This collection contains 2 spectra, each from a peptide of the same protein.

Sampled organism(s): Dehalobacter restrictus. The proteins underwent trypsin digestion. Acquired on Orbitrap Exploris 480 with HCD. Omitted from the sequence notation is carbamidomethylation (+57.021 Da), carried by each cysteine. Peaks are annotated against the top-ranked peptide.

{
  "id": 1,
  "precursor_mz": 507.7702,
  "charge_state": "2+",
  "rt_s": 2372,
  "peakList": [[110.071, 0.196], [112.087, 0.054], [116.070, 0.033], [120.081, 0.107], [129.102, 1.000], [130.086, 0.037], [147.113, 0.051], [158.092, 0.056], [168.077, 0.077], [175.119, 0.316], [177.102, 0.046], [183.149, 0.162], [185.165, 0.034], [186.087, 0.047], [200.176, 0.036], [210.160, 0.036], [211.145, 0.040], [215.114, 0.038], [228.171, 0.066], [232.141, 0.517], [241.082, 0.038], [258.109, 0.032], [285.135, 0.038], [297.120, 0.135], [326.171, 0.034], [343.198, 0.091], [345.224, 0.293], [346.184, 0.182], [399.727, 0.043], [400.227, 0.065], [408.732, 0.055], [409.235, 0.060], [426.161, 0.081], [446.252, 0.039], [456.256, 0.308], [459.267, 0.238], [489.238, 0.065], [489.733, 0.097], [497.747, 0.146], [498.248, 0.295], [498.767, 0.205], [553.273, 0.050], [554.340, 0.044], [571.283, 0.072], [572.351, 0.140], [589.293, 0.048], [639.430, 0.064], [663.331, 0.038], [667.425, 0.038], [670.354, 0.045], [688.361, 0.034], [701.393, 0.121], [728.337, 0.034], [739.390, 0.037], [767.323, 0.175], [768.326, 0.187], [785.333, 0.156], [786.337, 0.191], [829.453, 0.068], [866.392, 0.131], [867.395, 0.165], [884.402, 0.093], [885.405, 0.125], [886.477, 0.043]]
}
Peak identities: {"y_1 +R": 175.119, "y_3 +GN": 346.184, "y_4 +I": 459.267, "y_5 +I": 572.351, "y_6 +E": 701.393, "y_7 +Q": 829.453, "y_8 +G": 886.477, "b_2 +QG": 186.087, "b_2-H2O": 168.077, "b_3-NH3": 297.120, "b_4-NH3": 426.161, "a_2": 158.092, "prec-H2O²⁺": 498.767, "imm R-NH3": 112.087}
Potential peptides:
  QGQEIIGNR (98%)

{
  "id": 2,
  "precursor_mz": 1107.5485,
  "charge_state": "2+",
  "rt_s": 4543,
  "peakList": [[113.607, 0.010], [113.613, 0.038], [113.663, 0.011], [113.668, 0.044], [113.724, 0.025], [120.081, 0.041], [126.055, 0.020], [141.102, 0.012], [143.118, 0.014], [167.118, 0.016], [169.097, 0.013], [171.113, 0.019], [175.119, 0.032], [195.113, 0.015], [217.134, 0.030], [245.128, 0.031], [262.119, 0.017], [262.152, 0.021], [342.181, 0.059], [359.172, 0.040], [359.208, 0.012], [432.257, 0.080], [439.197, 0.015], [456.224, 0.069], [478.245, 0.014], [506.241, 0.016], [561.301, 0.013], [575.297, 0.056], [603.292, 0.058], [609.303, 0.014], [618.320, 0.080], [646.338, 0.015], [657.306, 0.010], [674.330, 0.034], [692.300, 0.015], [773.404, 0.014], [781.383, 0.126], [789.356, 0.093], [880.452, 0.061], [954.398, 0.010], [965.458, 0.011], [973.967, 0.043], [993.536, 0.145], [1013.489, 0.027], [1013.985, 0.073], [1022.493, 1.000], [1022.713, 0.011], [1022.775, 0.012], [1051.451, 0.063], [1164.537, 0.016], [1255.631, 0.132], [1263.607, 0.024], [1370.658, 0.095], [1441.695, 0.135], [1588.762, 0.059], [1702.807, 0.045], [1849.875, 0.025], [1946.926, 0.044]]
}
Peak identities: {"y_1 +R": 175.119, "y_2 +S": 262.152, "y_4 +GI": 432.257, "y_5 +E": 561.301, "y_6 +G": 618.320, "y_7 +Y": 781.383, "y_8 +V": 880.452, "y_9 +L": 993.536, "y_11 +FD": 1255.631, "y_12 +D": 1370.658, "y_13 +A": 1441.695, "y_14 +F": 1588.762, "y_15 +N": 1702.807, "y_16 +F": 1849.875, "y_17 +P": 1946.926, "y_17²⁺": 973.967, "y_18²⁺ +P": 1022.493, "b_2 +VA": 171.113, "b_7": 773.404, "y_17-NH3²⁺": 965.458, "y_18-H2O²⁺": 1013.489, "y_18-NH3²⁺": 1013.985, "b_6-NH3": 609.303, "a_2": 143.118, "int. AP-CO": 141.102, "int. PP-CO": 167.118, "int. AP": 169.097, "int. PP": 195.113, "int. PF-CO": 217.134, "int. PF": 245.128, "int. FN": 262.119, "int. PPF": 342.181, "int. PFN": 359.172, "int. PPFN": 456.224, "int. PFNF": 506.241, "int. PPFNF": 603.292, "int. PPFNFA": 674.330, "int. PFNFAD": 692.300, "imm F": 120.081}
Potential peptides:
  VAPPFNFADFDLVYGEGISR (99%)

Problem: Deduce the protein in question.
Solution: Protein RecA (recA, A0A857DHV0).

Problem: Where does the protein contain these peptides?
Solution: QGQEIIGNR (234-242), VAPPFNFADFDLVYGEGISR (252-271).

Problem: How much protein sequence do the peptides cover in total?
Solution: The coverage comes to 29 of 346 residues, or 8%.